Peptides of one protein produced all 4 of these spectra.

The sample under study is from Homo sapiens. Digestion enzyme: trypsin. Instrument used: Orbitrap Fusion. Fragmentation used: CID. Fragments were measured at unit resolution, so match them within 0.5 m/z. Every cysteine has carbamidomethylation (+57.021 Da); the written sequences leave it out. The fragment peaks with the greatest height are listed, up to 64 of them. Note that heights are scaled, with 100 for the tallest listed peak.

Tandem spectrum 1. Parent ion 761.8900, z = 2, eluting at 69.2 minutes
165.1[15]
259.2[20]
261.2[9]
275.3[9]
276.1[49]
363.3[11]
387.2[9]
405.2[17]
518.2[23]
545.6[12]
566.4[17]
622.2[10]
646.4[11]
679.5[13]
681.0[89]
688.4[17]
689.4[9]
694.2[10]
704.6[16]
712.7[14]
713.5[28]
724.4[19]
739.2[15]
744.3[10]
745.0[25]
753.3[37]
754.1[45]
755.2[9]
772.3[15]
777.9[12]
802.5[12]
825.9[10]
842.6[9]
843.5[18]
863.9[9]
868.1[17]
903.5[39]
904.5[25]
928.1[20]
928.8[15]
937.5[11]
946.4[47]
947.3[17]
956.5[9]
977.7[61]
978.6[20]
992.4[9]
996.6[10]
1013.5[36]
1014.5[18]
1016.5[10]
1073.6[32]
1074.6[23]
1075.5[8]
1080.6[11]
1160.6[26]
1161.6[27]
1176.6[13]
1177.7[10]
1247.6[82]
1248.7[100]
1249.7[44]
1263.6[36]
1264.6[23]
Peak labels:
405.2	y3
518.2	y4
688.4	y6
802.5	y7
903.5	y8
1016.5	y9
1073.6	y10
1160.6	y11
1247.6	y12
363.3	b3
387.2	y3-18
259.2	b2-17 or y2-17
276.1	y2 or b2
753.3	precursor-18^2+
689.4	y6 isotope
904.5	y8 isotope
1074.6	y10 isotope
Proposed sequence: FQSSGLTNGIIEEK
Match confidence: very high

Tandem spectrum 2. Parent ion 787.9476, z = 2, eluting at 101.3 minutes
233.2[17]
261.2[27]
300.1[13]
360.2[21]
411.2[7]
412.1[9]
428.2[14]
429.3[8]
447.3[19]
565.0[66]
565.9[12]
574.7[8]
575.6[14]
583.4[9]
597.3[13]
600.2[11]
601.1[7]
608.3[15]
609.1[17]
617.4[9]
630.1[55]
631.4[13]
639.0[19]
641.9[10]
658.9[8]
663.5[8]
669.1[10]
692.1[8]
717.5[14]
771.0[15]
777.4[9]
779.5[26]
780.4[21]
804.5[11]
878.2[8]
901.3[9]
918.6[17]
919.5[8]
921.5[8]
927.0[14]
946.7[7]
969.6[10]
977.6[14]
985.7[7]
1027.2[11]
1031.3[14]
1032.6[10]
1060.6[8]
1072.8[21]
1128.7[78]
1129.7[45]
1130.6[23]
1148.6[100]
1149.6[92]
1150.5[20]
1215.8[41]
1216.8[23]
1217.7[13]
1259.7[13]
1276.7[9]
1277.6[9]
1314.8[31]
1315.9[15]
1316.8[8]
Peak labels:
717.5	y7
804.5	y8
918.6	y9
1128.7	y11
565.0	y11^2+
1215.8	y12
1314.8	y13
261.2	b2
360.2	b3
447.3	b4
1032.6	b10
233.2	a2
919.5	y9 isotope
1129.7	y11 isotope
1315.9	y13 isotope
Proposed sequence: FIVSPLNSSSALALR
Match confidence: very high

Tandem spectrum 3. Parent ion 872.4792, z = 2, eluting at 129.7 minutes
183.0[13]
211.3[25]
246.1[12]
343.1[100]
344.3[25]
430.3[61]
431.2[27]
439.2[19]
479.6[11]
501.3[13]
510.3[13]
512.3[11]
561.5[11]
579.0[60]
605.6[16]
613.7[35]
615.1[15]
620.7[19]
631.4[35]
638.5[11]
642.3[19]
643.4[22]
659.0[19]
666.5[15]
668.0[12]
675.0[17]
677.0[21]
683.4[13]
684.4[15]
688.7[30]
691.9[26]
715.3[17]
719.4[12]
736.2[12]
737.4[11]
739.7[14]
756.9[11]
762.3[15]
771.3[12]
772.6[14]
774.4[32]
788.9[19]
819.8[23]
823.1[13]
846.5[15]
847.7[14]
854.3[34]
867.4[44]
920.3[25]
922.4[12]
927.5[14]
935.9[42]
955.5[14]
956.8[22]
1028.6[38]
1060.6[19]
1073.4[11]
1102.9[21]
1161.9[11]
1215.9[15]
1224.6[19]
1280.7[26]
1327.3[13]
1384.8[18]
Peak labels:
246.1	y2
430.3	y4
642.3	y6
1060.6	y10
684.4	b6
771.3	b7
955.5	b9
512.3	y5-17
439.2	b4-17
343.1	y3 or b3
1384.8	b13-17 or y13-17
Proposed sequence: QITIIDSPSFIVSPLN
Match confidence: high

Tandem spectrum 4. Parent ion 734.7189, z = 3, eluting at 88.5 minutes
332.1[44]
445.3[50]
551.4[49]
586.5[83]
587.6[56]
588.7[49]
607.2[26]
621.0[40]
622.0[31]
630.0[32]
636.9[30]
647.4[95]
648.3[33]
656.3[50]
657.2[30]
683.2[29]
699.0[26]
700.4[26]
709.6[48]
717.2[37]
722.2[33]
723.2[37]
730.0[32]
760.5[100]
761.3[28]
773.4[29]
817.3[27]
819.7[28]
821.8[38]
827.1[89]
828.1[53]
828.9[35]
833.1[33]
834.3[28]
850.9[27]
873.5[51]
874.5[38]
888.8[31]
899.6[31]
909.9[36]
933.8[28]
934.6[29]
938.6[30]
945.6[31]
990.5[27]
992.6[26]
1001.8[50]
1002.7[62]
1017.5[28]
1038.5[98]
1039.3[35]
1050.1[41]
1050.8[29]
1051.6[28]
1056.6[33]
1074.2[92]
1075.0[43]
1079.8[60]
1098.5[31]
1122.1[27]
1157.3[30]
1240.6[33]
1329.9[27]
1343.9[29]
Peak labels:
647.4	y6
760.5	y7
873.5	y8
1001.8	y19^2+
586.5	b11^2+
630.0	b12^2+
1329.9	b13
722.2	b14^2+
821.8	b16^2+
992.6	y19-18^2+
656.3	b6 or b13-18^2+
648.3	y6 isotope
761.3	y7 isotope
Proposed sequence: SIEVVKPM[Oxidation]EAASAILSQADAR
Match confidence: very high

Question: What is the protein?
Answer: Guanine nucleotide-binding protein-like 3 (GNL3, Q9BVP2).

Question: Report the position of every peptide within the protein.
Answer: QITIIDSPSFIVSPLN (300-315), FIVSPLNSSSALALR (309-323), SIEVVKPMEAASAILSQADAR (327-347), FQSSGLTNGIIEEK (454-467).

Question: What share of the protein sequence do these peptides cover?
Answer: Coverage by residue: 59 of 549 (11%).